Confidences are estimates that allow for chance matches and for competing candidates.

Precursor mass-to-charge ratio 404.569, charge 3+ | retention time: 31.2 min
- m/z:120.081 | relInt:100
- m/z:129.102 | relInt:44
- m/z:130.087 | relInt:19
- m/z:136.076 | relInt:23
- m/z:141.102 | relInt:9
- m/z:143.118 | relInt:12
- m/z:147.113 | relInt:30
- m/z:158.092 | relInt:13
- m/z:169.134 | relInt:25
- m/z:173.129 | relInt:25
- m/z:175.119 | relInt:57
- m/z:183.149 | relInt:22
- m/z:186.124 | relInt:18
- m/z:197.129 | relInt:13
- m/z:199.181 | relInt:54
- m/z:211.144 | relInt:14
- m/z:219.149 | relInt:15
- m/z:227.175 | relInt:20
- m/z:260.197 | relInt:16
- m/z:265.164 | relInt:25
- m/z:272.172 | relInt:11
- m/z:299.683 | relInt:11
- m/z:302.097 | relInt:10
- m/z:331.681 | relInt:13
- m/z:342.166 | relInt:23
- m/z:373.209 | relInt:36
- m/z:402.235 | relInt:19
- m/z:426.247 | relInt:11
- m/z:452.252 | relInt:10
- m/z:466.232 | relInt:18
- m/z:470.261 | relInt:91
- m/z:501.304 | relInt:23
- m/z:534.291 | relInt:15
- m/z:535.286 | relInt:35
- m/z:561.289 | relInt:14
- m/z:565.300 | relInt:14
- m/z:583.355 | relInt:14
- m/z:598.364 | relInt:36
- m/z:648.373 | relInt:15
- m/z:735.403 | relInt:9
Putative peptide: NVGLLADTRPR [60%]
Precursor neutral mass: 1210.685 Da
What each peak is: y1-NH3 = 158.092; y1 = 175.119; a2 = 186.124; y4^2+ = 265.164; y2 = 272.172

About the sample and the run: Organism: Homo sapiens. Sample details: strain: HEK293T; material: cells; genotype: overexpression of SFB-tagged ASF1B; treatment: bait: SFB-ASF1B; extract: tandem affinity purification. The protease used was trypsin. These are HCD spectra acquired on Q Exactive HF.